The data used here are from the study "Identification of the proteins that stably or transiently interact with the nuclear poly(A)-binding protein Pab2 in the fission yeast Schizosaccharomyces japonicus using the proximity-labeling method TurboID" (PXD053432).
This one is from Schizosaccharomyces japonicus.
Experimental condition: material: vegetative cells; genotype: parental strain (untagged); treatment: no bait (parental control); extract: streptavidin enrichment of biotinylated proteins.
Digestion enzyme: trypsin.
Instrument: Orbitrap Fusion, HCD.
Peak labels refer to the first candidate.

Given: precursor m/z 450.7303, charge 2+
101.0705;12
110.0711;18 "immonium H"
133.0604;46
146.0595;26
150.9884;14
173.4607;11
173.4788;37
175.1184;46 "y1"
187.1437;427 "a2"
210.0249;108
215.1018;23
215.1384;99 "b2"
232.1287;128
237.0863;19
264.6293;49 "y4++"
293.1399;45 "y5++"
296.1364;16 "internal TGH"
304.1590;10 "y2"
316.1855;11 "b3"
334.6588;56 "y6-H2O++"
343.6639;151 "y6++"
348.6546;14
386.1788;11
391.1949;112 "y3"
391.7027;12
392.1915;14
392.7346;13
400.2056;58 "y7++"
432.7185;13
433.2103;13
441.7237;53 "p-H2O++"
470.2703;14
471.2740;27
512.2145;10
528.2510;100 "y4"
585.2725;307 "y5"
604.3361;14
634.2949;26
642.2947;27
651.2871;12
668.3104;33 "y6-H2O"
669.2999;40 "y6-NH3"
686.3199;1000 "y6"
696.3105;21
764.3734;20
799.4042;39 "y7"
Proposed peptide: TLTGHSER, 99%
Molecular formula: C36H61N13O14; Precursor mass error: -0.1 ppm; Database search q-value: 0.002; From protein: Triosephosphate isomerase (tpi1, B6K664); Precursor neutral mass: 899.446 Da; Residues the ladder does not order: none